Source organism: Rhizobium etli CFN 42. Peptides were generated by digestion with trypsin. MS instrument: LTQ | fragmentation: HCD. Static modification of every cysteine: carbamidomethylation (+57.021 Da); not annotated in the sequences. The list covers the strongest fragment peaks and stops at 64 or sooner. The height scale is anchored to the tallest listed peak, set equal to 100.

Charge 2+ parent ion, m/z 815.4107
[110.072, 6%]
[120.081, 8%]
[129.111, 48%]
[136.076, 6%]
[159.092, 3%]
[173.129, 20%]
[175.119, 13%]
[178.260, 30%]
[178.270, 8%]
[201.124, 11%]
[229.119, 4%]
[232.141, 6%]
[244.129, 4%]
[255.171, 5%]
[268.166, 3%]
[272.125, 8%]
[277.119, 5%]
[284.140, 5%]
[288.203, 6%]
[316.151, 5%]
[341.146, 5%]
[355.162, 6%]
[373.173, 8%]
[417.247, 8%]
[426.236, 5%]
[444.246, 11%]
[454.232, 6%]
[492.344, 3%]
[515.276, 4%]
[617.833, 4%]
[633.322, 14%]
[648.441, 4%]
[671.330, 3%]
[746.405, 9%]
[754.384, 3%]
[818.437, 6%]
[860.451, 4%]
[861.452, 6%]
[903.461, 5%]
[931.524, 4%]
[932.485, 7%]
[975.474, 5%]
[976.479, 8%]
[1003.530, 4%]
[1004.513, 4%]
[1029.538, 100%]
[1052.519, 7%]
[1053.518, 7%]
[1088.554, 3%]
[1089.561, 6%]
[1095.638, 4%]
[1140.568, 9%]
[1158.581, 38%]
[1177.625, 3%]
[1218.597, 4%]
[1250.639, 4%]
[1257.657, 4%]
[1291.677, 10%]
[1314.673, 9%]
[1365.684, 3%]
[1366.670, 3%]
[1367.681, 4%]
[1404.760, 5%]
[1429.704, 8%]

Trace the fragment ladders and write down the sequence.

The precursor ion (m/z 815.4107, charge 2+) has a neutral mass of 1628.807 Da.

Here is the y series, read from the C-terminus and starting from water plus a proton (19.018):
y1 175.119: +156.101 = R
y2 288.203: +113.084 = L/I
y3 417.247: +129.044 = E
y5 633.322: +216.075 = possibly D + T, or E + S
y6 746.405: +113.083 = L/I
y7 932.485: +186.080 = W
y8 1029.538: +97.053 = P
y9 1158.581: +129.043 = E
y10 1257.657: +99.076 = V
y11 1314.673: +57.016 = G
y12 1429.704: +115.031 = D
MH+ minus the last y ion: 200.11 = possibly L/I + S, or T + V

b ions in order from the N-terminus, measured from a proton (1.007):
b2 201.124: +200.117 = possibly L/I + S, or T + V
b3 316.151: +115.027 = D
b4 373.173: +57.022 = G

These singly charged ions give only part of the sequence: <gap 200.117>DGVEPWL<gap 216.075>ELR. L stands for leucine or isoleucine, which have the same mass.

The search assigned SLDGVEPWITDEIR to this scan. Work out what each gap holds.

200.117 = SL (calculated 200.116)
216.075 = TD (calculated 216.075)
Calculated mass 1628.805 Da; observed 1628.807 Da.

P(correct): 0.99
Peak labels: 159.092 (imm. W), 173.129 (a2), 175.119 (y1), 201.124 (b2), 229.119 (internal-LD), 272.125 (internal-DGV), 284.140 (internal-PW), 288.203 (y2), 316.151 (b3), 355.162 (b4-H2O), 373.173 (b4), 417.247 (y3), 454.232 (b5-H2O), 515.276 (y8^2), 633.322 (y5), 746.405 (y6), 932.485 (y7), 1029.538 (y8), 1140.568 (y9-H2O), 1158.581 (y9), 1257.657 (y10), 1314.673 (y11), 1429.704 (y12)